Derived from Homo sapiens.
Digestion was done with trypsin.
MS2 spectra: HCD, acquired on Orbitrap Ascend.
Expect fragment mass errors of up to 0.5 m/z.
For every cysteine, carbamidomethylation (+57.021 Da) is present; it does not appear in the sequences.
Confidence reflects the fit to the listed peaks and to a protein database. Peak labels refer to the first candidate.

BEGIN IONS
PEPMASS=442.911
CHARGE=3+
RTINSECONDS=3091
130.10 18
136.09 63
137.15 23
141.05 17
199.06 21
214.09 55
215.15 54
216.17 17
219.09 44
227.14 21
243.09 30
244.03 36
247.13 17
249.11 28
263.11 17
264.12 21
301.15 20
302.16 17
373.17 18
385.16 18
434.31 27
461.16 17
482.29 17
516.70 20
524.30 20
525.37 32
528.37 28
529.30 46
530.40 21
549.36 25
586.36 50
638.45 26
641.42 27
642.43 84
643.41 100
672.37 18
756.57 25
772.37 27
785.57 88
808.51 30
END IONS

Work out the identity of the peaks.
434.31	y3
549.36	y4
808.51	y6
461.16	y7(2+)
249.11	a2
136.09	imm Y

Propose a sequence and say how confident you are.
YLELCVDLR(+10.01)K(+8.01) (high, 99%)